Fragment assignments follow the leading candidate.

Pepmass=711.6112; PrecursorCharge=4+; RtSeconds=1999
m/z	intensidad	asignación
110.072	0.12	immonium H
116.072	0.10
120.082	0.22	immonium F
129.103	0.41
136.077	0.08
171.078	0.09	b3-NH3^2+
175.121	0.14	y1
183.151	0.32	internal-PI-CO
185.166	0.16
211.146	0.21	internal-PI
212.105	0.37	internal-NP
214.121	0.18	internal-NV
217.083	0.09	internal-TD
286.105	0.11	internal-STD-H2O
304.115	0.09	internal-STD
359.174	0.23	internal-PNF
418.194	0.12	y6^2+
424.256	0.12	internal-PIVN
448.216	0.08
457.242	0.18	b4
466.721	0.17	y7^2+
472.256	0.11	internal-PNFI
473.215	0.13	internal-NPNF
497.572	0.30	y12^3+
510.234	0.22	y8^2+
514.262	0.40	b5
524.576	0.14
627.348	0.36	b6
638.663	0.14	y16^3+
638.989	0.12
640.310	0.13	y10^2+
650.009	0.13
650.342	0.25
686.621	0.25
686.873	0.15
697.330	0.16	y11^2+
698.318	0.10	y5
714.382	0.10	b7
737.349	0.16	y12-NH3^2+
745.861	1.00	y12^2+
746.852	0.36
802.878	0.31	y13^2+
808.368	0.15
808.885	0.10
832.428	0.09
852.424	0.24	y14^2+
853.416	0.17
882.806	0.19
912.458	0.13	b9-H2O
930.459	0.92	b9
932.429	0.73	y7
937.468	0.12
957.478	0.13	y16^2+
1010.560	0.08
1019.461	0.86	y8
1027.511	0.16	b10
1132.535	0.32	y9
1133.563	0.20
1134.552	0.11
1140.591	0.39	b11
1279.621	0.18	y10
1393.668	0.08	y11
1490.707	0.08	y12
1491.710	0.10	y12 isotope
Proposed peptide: KDNVGISTDPIVNPNFISPHNFMMR (confidence 0.99)
Share of listed intensity explained: 76% | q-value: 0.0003 | Protein: Adenylyl-sulfate reductase subunit alpha (aprA, A0A4P6HRV0) | Order not shown by the fragments: K1-V4, T8-D9, N21-M24

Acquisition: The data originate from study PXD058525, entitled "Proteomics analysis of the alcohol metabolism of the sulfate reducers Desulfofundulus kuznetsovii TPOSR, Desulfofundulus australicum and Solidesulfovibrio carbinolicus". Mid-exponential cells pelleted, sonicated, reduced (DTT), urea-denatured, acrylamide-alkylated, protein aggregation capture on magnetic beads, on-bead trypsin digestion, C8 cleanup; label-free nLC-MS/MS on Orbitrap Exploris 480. The sample: material: cells; genotype: wild type; treatment: electron donor: ethanol; dose: 20 mM; medium: sulfate basal medium with cobalt and vitamin B12; time: mid-exponential phase. The protease here was trypsin. Data were collected with HCD fragmentation on Orbitrap Exploris 480.